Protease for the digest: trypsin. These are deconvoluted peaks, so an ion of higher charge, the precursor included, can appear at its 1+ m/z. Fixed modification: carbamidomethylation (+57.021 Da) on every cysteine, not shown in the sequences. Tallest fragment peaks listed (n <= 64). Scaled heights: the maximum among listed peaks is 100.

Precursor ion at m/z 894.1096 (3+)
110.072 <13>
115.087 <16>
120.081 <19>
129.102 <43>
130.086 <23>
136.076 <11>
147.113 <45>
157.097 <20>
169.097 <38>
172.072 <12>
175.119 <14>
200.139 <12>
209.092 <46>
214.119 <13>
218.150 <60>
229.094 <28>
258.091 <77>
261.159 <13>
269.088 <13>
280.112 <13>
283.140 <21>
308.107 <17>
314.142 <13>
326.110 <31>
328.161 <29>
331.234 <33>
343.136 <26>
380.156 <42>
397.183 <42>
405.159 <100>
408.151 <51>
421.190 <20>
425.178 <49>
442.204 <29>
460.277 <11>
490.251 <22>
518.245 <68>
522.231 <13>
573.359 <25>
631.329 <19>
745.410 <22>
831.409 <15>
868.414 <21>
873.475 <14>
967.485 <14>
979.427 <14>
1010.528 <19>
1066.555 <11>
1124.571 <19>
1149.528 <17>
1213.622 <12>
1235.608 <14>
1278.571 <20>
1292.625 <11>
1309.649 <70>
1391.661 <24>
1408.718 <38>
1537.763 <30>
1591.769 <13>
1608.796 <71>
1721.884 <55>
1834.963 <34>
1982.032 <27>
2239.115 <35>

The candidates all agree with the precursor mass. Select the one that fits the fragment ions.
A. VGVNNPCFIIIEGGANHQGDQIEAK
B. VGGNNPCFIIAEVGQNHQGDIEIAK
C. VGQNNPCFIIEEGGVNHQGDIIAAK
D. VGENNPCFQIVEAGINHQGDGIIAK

VGGNNPCFIIAEVGQNHQGDIEIAK, option B. Count the b and y ions that match: 4 for A, 21 for B, 6 for C and 4 for D.

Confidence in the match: very high
Explained peaks: 147.113 y1; 218.150 y2; 331.234 y3; 460.277 y4; 573.359 y5; 745.410 y7; 873.475 y8; 1010.528 y9; 1124.571 y10; 1309.649 y12; 1408.718 y13; 1537.763 y14; 1608.796 y15; 1721.884 y16; 1834.963 y17; 1982.032 y18; 2239.115 y20; 157.097 b2; 214.119 b3; 328.161 b4; 442.204 b5; 130.086 y1-NH3; 200.139 y2-H2O; 1235.608 y11-NH3; 1292.625 y12-NH3; 1591.769 y15-NH3; 425.178 b5-NH3; 522.231 b6-NH3; 129.102 a2; 172.072 internal GN; 229.094 internal NN; 258.091 internal PC; 261.159 internal FI; 280.112 internal CF-CO; 308.107 internal CF; 343.136 internal GGNN; 405.159 internal PCF; 421.190 internal CFI; 518.245 internal PCFI; 631.329 internal PCFII; 110.072 H immonium; 120.081 F immonium